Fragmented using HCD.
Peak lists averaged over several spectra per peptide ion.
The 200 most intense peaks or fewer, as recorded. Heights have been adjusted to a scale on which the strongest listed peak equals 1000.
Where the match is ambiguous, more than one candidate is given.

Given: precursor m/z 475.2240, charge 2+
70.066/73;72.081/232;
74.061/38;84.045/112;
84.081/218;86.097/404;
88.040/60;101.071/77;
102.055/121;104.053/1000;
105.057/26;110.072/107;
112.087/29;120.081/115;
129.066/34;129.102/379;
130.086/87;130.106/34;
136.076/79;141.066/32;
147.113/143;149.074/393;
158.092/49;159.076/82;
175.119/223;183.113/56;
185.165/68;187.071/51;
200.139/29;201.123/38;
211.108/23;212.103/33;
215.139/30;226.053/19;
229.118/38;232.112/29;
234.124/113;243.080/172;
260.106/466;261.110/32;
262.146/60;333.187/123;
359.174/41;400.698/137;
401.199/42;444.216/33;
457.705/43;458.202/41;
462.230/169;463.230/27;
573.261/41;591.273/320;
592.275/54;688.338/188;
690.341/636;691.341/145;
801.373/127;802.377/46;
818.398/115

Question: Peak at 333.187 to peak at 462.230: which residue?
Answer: The distance between the peaks is 129.043, which fits the residue mass of glutamate (E), 129.043.

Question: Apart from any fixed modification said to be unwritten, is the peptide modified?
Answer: None to report.

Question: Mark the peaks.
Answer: 72.081 [Imm-V]; 84.045 [Imm-E-18]; 101.071 [Imm-Q]; 102.055 [Imm-E]; 104.053 [Imm-M]; 105.057 [Imm-M isotope]; 112.087 [Imm-R-17]; 141.066 [internal-AS-18]; 158.092 [y1-17]; 159.076 [internal-AS]; 175.119 [y1]; 201.123 [internal-VE-28]; 211.108 [internal-VE-18]; 229.118 [internal-VE]; 232.112 [a2]; 243.080 [b2-17]; 260.106 [b2]; 261.110 [b2 isotope]; 333.187 [y3]; 359.174 [b3]; 400.698 [y7-18(2+)]; 401.199 [y7-18(2+) isotope]; 444.216 [y4-18]; 462.230 [y4]; 463.230 [y4 isotope]; 573.261 [y5-18]; 591.273 [y5]; 592.275 [y5 isotope]; 690.341 [y6]; 691.341 [y6 isotope]; 801.373 [y7-17]; 802.377 [y7-17 isotope]; 818.398 [y7]

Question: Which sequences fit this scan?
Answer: MQVEEASR [confident, 99%]

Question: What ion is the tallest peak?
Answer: The peak at m/z 104.053 is Imm-M: the immonium ion of methionine.

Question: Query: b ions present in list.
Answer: b2 and b3.

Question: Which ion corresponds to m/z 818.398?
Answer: The signal at m/z 818.398 corresponds to y7, namely the last 7 residues (QVEEASR), charge 1+.